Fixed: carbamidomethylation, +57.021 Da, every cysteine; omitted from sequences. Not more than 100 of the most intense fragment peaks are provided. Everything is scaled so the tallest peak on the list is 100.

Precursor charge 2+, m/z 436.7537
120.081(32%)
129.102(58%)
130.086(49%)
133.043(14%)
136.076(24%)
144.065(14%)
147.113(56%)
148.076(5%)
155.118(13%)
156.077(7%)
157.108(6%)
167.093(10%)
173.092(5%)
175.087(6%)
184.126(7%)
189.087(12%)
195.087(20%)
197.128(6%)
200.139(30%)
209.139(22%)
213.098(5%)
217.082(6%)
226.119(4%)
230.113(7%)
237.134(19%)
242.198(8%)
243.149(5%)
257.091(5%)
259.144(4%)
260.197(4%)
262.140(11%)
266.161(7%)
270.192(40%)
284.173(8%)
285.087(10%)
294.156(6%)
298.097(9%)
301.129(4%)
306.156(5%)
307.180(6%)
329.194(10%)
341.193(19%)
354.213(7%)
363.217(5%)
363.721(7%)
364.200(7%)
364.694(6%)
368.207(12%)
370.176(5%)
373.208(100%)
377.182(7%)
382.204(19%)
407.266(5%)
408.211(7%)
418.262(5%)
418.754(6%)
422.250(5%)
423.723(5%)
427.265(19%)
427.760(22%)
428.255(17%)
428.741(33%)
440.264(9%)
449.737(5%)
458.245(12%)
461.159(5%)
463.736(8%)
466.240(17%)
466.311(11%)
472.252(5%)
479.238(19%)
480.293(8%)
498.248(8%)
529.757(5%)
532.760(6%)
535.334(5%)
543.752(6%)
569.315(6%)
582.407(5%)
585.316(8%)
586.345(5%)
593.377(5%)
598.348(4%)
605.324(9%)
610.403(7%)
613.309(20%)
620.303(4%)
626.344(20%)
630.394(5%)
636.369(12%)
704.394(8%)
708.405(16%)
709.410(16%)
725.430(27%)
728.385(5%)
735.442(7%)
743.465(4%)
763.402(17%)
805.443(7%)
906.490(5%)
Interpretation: HVTQFIK
Certainty: confident
Runners-up: nothing close
Modifications: none | Chemical formula: C41H65N11O10 | Theoretical neutral mass: 871.4916 Da | Bonds covered: 5 of 6 | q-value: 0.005 | Neutral mass: 871.493 Da | Order taken from the database: T3-Q4
Annotation: 120.081: imm F, 129.102: y_1-H2O, 130.086: y_1-NH3, 147.113: y_1, 209.139: a_2, 237.134: b_2, 260.197: y_2, 407.266: y_3, 466.240: b_4, 585.316: a_5, 613.309: b_5, 636.369: y_5, 735.442: y_6

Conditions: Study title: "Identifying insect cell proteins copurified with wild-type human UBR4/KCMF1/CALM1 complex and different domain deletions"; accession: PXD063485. Organism of origin: Trichoplusia ni. Digested with trypsin. Instrument = Orbitrap Exploris 480; fragmentation = HCD.